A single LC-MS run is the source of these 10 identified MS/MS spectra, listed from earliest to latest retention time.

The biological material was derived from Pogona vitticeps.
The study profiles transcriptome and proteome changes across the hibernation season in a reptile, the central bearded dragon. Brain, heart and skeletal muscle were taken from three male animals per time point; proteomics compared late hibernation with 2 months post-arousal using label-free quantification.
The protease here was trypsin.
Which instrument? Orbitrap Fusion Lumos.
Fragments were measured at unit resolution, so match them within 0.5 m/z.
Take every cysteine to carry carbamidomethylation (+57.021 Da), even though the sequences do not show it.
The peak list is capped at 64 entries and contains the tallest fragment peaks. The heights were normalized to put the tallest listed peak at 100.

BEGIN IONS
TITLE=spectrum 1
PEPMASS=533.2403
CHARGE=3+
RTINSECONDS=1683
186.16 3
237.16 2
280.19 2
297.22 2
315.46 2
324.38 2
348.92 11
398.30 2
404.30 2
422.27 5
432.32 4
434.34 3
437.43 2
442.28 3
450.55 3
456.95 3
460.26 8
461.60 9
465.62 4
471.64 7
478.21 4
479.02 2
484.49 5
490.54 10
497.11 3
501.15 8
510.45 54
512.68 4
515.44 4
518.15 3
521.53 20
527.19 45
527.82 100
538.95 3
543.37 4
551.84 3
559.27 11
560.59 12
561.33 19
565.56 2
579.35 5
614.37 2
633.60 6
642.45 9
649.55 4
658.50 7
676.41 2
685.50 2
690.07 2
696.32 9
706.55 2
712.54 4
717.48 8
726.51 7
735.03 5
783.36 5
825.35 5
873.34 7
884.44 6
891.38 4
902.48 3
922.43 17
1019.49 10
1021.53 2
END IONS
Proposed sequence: EGKYTPPEHHCDK
Match confidence: 99%
What each peak is:
297.22,b3-H2O
348.92,y5²⁺
422.27,y3
460.26,b4-H2O
461.60,y7²⁺
478.21,b4
490.54,y12³⁺
510.45,y8²⁺
527.19,prec-H2O³⁺
559.27,y4
560.59,y9²⁺
579.35,b5
642.45,y10²⁺
676.41,b6
696.32,y5
706.55,y11²⁺
735.03,y12²⁺
825.35,y6
884.44,b8-H2O
902.48,b8
922.43,y7
1019.49,y8
1021.53,b9-H2O

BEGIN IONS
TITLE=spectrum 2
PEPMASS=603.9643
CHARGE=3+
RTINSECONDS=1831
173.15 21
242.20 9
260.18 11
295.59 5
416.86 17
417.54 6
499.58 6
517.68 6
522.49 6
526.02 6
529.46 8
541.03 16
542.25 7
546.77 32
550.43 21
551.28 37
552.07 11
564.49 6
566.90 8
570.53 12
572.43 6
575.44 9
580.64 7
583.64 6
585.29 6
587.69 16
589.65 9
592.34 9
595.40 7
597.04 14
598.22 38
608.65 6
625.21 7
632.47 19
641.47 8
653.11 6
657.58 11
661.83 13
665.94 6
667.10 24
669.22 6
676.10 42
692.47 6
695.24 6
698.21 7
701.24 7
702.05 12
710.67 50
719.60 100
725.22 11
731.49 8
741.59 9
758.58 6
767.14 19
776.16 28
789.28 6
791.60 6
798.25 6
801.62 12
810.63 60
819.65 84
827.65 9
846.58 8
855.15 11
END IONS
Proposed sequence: TASLSSATSGDGNRSRSR
Match confidence: 99%
What each peak is:
173.15,b2
242.20,b3-H2O
260.18,b3
416.86,y7²⁺
570.53,y17³⁺
575.44,b13²⁺
597.04,y11²⁺
598.22,prec-H2O³⁺
632.47,y12²⁺
667.10,y13-H2O²⁺
676.10,y13²⁺
719.60,y14²⁺
776.16,y15²⁺
819.65,y16²⁺
855.15,y17²⁺

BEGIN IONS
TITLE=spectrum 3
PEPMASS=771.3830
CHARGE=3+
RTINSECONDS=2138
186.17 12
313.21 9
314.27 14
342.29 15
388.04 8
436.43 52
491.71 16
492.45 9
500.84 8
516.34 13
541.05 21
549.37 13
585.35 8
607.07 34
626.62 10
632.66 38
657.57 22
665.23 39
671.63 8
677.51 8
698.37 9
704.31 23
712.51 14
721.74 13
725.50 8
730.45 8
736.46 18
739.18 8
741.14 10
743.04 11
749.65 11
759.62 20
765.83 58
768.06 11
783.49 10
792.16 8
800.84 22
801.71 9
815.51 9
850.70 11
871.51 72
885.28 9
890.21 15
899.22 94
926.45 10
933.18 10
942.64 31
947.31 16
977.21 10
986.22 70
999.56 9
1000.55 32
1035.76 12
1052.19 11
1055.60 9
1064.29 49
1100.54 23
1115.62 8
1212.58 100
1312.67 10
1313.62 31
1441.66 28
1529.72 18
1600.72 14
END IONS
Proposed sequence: GKGVSSPVASETPDEPPKGETSR
Match confidence: 99%
What each peak is:
186.17,b2
342.29,b4
388.04,y7²⁺
436.43,y8²⁺
516.34,b6
549.37,y5
585.35,a7
607.07,y11²⁺
677.51,y6
712.51,b15-H2O²⁺ or b8
721.74,y13²⁺ or b15²⁺
783.49,b9
792.16,y15-H2O²⁺
800.84,y15²⁺
850.70,y16²⁺
871.51,y8
899.22,y17²⁺
942.64,y18²⁺
977.21,y19-H2O²⁺
986.22,y19²⁺
999.56,b11
1000.55,y9
1035.76,y20²⁺
1064.29,y21²⁺
1100.54,b12
1115.62,y10
1212.58,y11
1312.67,b14
1313.62,y12
1441.66,b15
1529.72,y14
1600.72,y15

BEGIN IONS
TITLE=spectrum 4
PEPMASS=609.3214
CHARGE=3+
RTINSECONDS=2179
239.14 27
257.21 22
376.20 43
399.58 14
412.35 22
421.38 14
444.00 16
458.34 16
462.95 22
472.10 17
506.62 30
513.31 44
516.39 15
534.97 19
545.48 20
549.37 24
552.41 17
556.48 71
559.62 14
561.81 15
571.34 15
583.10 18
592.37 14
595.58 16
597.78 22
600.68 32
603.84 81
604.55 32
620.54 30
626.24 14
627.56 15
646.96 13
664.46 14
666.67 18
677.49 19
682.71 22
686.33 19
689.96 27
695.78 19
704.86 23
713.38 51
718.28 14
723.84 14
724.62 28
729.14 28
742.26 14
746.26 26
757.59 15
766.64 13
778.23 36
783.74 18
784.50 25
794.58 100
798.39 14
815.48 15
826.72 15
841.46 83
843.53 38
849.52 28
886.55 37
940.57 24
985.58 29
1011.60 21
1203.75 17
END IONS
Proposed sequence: KLQESTQAVQSLHGSGR
Match confidence: 99%
What each peak is:
257.21,y5²⁺
376.20,y4
421.38,y8²⁺
444.00,b8²⁺
506.62,y10²⁺
513.31,y5
600.68,b11²⁺
626.24,y6
664.46,y13²⁺
713.38,y7
729.14,y14²⁺
798.39,b15²⁺ or b7-NH3
815.48,b7
826.72,b16²⁺
841.46,y8
849.52,y16²⁺
886.55,b8
940.57,y9
985.58,b9
1011.60,y10

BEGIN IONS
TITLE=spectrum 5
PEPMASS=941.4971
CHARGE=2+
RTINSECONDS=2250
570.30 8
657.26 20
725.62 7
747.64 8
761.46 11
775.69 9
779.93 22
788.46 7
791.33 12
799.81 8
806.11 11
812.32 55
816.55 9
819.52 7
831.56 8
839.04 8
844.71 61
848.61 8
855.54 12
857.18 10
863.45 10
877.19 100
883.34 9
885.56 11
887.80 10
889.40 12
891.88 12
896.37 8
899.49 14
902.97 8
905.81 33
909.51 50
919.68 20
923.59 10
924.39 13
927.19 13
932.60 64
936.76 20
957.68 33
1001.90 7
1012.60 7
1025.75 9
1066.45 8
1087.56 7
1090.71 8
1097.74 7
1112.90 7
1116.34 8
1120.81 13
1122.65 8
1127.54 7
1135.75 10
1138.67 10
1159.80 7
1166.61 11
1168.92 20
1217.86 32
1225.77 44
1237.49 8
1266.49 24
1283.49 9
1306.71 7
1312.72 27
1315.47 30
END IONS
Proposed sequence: TAEMHSPKALSPIKSER
Match confidence: 90%
What each peak is:
570.30,b5
657.26,b6
725.62,y13²⁺
816.55,y7
855.54,y15²⁺
932.60,prec-H2O²⁺
1066.45,b10
1225.77,y11
1312.72,y12

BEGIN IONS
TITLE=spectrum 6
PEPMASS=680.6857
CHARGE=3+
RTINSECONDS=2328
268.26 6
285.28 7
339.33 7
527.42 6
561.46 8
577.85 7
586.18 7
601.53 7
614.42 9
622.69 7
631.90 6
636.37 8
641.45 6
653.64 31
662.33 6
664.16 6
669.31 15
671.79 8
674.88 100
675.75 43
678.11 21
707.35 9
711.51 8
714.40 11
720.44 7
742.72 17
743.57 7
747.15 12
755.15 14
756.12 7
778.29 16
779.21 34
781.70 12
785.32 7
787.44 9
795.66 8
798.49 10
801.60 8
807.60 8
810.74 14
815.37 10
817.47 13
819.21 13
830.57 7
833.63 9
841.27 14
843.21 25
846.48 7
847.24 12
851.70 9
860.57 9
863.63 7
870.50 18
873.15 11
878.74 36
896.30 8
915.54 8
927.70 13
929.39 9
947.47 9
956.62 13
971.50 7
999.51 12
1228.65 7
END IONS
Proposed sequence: QGVAEAAGKTKEGVLYM(ox)GSK
Match confidence: 99%
What each peak is:
268.26,b3-NH3
285.28,b3
339.33,b4-NH3
614.42,b13²⁺
664.16,b14²⁺
674.88,prec-H2O³⁺
707.35,y13²⁺
711.51,b15-H2O²⁺
714.40,y6
720.44,b15²⁺
778.29,y15²⁺
843.21,y16²⁺
870.50,y8
878.74,y17²⁺
947.47,b19²⁺
956.62,y19²⁺
999.51,y9
1228.65,y11

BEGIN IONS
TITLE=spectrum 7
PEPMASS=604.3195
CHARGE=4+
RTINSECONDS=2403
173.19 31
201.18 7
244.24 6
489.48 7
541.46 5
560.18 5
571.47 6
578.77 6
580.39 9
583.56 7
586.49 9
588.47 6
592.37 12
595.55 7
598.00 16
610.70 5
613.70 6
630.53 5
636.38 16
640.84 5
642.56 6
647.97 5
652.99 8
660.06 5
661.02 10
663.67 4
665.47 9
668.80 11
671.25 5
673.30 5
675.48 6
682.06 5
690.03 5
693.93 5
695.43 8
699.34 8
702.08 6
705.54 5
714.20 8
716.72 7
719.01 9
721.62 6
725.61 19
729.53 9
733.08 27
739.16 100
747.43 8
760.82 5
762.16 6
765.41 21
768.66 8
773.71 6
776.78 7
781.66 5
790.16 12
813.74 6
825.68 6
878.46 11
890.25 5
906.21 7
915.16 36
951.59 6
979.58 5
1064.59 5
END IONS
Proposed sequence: SLGAEKPPKKEDQQLEFTGSPK
Match confidence: 99%
What each peak is:
173.19,a2
201.18,b2
244.24,y2
489.48,y5
583.56,b11²⁺
586.49,b6
636.38,y6
640.84,b12²⁺
665.47,b7-H2O
733.08,y20-H2O³⁺ or y20-NH3³⁺
739.16,y20³⁺
747.43,y7-H2O
765.41,y7
825.68,b15²⁺
878.46,y8
915.16,y16²⁺

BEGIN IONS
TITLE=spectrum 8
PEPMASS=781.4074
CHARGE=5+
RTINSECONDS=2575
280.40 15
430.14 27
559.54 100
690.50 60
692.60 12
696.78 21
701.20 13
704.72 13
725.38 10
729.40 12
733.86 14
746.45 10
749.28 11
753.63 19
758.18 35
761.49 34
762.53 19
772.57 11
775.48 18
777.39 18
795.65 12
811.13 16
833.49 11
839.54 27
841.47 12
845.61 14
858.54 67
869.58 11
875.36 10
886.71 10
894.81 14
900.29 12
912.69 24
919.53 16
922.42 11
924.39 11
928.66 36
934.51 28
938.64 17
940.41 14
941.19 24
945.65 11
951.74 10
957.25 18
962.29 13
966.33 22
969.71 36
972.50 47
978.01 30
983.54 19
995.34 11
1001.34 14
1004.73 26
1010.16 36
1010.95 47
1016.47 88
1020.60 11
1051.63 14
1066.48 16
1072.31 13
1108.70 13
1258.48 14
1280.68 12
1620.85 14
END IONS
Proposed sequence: QQSINKETPSALKPSITKQQSHTPSTLNPAMPASER
Match confidence: 90%
What each peak is:
280.40,y5²⁺
559.54,y5
690.50,y6
761.49,y7
762.53,y7 13C
841.47,y8-NH3
858.54,y8
940.41,b26³⁺
972.50,y9
1072.31,b30³⁺
1258.48,b23-H2O²⁺
1280.68,b12-NH3

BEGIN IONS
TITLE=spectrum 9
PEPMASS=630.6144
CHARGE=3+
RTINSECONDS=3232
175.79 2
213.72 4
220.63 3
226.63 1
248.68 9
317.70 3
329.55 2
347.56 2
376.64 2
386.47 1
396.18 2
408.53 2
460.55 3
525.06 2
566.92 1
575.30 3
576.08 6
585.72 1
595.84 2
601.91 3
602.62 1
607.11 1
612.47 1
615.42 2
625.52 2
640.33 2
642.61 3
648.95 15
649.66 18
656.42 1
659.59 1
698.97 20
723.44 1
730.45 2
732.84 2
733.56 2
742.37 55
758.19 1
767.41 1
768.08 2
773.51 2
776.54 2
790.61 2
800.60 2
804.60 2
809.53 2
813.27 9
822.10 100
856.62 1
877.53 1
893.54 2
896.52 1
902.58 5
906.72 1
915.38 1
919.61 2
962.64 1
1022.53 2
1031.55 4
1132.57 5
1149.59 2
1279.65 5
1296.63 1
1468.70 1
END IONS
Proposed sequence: SCCSVFTEEMSQRLR
Match confidence: 99%
What each peak is:
525.06,y8²⁺
575.30,y9²⁺
601.91,y14³⁺
648.95,y10²⁺
742.37,y12²⁺
773.51,y6-NH3
790.61,y6
813.27,y13-H2O²⁺ or y13-NH3²⁺
822.10,y13²⁺
1031.55,y8-NH3
1132.57,y9-NH3
1149.59,y9
1279.65,y10-NH3

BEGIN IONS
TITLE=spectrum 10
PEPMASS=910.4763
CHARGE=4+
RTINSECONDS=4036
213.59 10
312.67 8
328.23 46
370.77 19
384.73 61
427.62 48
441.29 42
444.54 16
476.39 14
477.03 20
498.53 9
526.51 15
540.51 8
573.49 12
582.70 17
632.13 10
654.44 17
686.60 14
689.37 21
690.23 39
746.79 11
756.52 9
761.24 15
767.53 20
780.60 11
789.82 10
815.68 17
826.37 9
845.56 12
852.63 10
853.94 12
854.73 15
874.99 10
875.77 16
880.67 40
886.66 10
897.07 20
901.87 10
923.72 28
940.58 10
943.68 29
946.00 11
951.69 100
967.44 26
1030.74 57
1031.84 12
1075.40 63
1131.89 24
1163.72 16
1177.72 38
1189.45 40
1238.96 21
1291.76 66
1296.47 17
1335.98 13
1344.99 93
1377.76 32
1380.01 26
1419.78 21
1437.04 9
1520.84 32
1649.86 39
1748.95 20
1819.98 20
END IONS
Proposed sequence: MRTHQLLAPDVDISELAVETKNFSGAELEGLVR
Match confidence: 99%
What each peak is:
444.54,y4
476.39,b8²⁺
526.51,b4
573.49,y5
582.70,b10²⁺
632.13,b11²⁺
654.44,b5
686.60,y6
689.37,b12²⁺
761.24,y14²⁺
767.53,b6
789.82,b14²⁺
815.68,y7
826.37,y23³⁺
852.63,a7
853.94,b15²⁺
874.99,y16²⁺
880.67,b7
886.66,y8
897.07,y25³⁺
943.68,y9
946.00,b17²⁺
951.69,b8
967.44,y18²⁺
1030.74,y10
1075.40,y20²⁺
1131.89,y21²⁺
1163.72,b10
1177.72,y11
1189.45,y22²⁺
1238.96,y23²⁺
1291.76,y12
1296.47,y24²⁺ or b23-H2O²⁺
1335.98,y25-H2O²⁺
1344.99,y25²⁺
1377.76,b12
1419.78,y13
1437.04,y27²⁺
1520.84,y14
1649.86,y15
1748.95,y16
1819.98,b16 or y17